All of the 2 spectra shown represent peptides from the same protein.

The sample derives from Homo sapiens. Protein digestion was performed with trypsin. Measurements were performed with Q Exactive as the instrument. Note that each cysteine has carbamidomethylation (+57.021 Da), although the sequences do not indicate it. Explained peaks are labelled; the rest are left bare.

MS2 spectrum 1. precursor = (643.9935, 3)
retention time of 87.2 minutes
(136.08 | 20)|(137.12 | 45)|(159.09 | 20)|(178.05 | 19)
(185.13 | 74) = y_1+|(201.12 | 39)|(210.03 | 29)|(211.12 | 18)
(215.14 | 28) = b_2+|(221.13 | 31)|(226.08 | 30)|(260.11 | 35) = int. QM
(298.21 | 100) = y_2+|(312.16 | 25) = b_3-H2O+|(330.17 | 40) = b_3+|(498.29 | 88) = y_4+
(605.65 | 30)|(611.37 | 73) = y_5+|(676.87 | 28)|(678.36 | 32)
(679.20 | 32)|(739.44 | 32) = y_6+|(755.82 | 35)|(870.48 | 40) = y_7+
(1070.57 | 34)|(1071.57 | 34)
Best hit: LTDLASQMAEMQLAELR[+10.0083]
Estimated confidence: near certain, 99%

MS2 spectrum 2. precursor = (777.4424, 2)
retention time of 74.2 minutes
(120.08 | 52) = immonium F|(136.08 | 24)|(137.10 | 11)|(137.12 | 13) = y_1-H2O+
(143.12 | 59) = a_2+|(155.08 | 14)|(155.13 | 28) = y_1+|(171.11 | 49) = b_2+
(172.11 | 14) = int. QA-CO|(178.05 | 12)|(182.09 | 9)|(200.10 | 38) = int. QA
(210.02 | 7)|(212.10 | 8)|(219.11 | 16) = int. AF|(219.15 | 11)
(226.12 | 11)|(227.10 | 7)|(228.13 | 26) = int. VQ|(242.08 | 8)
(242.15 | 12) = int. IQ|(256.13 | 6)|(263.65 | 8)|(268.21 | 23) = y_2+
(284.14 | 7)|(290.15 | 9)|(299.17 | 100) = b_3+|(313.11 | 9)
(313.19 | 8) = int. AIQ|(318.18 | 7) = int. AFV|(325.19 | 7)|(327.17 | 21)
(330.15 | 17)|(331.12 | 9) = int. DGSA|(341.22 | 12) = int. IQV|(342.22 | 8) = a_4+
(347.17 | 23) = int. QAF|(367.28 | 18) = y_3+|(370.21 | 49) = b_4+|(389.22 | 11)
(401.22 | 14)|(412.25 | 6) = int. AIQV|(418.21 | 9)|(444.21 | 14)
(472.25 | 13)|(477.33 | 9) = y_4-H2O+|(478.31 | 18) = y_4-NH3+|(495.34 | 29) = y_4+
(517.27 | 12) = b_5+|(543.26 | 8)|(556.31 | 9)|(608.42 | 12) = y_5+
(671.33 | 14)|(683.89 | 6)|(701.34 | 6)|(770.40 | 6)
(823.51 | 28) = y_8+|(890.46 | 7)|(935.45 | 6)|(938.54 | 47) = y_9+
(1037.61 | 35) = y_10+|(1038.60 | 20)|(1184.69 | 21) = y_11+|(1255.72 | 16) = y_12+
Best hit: AVQAFVDGSAIQVLK[+8.0142]
Estimated confidence: near certain, 99%

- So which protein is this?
  SPATS2-like protein (SPATS2L, Q9NUQ6).

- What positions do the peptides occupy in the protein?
  AVQAFVDGSAIQVLK (43-57), LTDLASQMAEMQLAELR (299-315).

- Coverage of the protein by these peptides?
  Together they cover 32 out of 558 residues (6%).